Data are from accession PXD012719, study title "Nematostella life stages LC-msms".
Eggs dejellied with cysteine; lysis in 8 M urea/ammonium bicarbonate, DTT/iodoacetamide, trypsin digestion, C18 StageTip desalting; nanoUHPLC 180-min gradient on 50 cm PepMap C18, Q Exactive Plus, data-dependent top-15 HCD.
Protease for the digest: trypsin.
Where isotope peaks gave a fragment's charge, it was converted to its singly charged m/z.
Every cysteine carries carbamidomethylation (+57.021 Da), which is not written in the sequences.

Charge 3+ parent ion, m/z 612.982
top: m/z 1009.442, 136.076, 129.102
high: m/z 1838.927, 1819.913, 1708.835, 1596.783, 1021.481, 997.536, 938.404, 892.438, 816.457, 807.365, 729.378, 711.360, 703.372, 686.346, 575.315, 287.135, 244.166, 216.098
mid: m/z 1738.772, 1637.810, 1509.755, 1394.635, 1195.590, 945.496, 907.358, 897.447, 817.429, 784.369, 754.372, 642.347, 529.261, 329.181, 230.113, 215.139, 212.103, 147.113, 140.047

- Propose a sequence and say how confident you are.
  KAEAELSYELQGNKEK (99%)

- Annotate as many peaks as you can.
  129.102: y1-H2O, 136.076: immonium Y, 147.113: y1, 329.181: b3, 529.261: b5, 575.315: y5, 642.347: b6, 686.346: y6-NH3, 703.372: y6, 711.360: b7-H2O, 729.378: b7, 816.457: y7, 892.438: b8, 945.496: y8, 1021.481: b9, 1195.590: y10, 1637.810: y14, 1708.835: y15

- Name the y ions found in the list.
  y1, y5, y6, y7, y8, y10, y14 and y15.

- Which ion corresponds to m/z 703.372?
  The peak at m/z 703.372 belongs to y6, i.e. the last 6 residues (QGNKEK), charge 1+.

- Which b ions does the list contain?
  b3, b5, b6, b7, b8 and b9.